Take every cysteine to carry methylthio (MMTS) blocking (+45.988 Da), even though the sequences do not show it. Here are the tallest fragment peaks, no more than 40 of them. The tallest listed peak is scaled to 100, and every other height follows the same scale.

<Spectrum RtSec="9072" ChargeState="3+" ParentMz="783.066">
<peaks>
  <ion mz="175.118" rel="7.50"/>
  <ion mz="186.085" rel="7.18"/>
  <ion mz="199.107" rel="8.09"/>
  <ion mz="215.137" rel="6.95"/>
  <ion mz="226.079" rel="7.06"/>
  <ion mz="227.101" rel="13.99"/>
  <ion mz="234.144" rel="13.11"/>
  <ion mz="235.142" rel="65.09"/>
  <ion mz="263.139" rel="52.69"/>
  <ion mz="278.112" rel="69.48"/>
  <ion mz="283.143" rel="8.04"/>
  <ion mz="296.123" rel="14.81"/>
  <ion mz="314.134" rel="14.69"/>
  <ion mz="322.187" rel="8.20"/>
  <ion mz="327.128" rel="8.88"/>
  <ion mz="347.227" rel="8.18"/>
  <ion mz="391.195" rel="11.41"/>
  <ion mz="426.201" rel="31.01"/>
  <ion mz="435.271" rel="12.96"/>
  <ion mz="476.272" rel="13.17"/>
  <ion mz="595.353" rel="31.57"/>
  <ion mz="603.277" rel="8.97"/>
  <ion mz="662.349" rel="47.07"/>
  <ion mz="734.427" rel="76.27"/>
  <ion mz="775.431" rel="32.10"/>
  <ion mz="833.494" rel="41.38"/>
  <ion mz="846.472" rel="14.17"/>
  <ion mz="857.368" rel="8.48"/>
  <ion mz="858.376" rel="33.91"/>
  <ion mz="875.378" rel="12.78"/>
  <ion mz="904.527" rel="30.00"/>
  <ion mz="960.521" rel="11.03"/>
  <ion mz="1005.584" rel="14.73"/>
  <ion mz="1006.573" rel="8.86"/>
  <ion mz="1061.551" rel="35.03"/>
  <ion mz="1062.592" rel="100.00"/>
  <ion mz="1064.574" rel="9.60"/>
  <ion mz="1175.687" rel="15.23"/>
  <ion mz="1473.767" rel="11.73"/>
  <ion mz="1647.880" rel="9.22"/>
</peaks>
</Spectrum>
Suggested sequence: VYYFQGGNNELGTAVGK[+114.0429]LFR (probable)
Mods: a diglycine remnant of ubiquitin on K17; Monoisotopic mass: 2346.1757 Da; Matched intensity: 49%; Backbone bonds with an ion: 11 of 19; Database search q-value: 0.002; Protein match: Large ribosomal subunit protein eL30 (RPL30, P14120); Protein's organism: Saccharomyces cerevisiae
Annotated peaks:
y(1) 175.118
int QG 186.085
a(2) 235.142
b(2) 263.139
y(2) 322.187
b(3) 426.201
y(3) 435.271
y(5) 734.427
y(6) 833.494
y(7) 904.527
y(8) 1005.584
y(9) 1062.592
y(10) 1175.687

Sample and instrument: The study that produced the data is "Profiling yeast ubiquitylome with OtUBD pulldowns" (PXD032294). Sample: Saccharomyces cerevisiae. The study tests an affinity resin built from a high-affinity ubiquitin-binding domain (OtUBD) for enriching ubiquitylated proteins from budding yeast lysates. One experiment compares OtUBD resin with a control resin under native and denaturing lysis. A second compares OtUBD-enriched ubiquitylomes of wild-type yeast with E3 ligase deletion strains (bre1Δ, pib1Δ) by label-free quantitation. Sample conditions: material: whole cell lysate, affinity pulldown eluate; medium: YPD; time: mid-exponential phase. Digestion of the proteins employed trypsin. Recorded on Q Exactive.